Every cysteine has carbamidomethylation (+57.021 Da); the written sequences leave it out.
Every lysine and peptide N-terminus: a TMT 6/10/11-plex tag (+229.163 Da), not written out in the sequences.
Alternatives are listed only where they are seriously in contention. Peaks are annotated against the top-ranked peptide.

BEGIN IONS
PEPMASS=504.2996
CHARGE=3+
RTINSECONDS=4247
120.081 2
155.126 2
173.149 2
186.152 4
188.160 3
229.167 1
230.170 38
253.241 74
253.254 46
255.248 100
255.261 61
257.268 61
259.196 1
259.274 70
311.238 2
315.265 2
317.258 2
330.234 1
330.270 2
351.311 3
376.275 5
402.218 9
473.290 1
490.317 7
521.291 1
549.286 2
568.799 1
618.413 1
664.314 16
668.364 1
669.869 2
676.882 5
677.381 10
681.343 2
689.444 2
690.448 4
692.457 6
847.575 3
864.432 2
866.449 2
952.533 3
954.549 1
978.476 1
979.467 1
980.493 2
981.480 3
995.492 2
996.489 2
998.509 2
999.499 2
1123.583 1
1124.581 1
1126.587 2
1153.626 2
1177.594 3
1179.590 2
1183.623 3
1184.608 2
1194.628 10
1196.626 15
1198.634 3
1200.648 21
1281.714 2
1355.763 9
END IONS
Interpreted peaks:
imm(F)	120.081
intact tag	230.170
a1+	259.196
y1+	376.275
b2+	402.218
y2-NH3+	473.290
y2+	490.317
a3+	521.291
b3+	549.286
b4+	664.314
y3+	847.575
Candidate: GDFDKNK
Confidence: good
Modified residues: only the fixed ones | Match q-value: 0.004 | Neutral mass: 1509.877 Da | Order taken from the database: G1-D2

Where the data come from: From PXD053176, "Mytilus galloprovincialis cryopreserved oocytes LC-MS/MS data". The sample analysed here came from Mytilus galloprovincialis. Experimental condition: material: oocytes; multiplexed conditions: seawater control, DMSO 1.5 M, ethylene glycol 1.5 M, each cryoprotectant with flash freezing or monitored slow freezing; fraction: 5. Digestion protease: trypsin. Data acquired on LTQ Orbitrap Elite.